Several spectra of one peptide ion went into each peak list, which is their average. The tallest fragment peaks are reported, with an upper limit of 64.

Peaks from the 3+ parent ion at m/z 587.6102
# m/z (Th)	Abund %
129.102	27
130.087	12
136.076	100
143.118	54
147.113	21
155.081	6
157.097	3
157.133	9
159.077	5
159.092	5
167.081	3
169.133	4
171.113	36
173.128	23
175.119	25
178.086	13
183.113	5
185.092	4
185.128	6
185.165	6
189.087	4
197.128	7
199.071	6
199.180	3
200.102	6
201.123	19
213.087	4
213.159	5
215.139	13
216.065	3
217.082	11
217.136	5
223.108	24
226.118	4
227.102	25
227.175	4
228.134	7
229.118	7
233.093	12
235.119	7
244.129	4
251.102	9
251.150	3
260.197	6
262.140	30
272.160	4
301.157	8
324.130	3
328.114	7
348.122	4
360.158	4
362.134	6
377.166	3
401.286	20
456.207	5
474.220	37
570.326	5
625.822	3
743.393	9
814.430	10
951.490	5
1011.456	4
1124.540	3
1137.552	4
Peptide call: YSEMLDAHAGVLPDDK
P(correct): 99%
Modified residues: none
Chemical formula: C76H117N19O27S
Monoisotopic mass: 1759.8087 Da
Cleavages seen: 10 of 15
Source protein: Sensor histidine kinase GlrK (glrK, P52101)
Species: Escherichia coli
Explained peaks: 129.102 is y1-H2O+; 130.087 is y1-NH3+; 136.076 is imm. Y; 147.113 is y1+; 157.097 is int(GV); 185.092 is int(PD-CO); 185.165 is int(VL-CO); 189.087 is y3++; 199.071 is int(SE-H2O); 201.123 is int(LD-CO); 213.087 is int(PD); 213.159 is int(VL); 217.082 is int(SE); 223.108 is a2+; 228.134 is int(AGV); 229.118 is int(LD); 233.093 is b2-H2O+; 244.129 is y2-H2O+; 251.102 is b2+; 262.140 is y2+; 324.130 is int(DAH); 328.114 is int(PDD); 348.122 is int(SEM); 360.158 is int(MLD); 362.134 is b3-H2O+; 377.166 is y3+; 456.207 is y4-H2O+; 474.220 is y4+; 625.822 is y12++; 743.393 is y7+; 814.430 is y8+; 951.490 is y9+; 1137.552 is y11+

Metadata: Organism of origin: Escherichia coli. For these spectra the fragmentation method was HCD.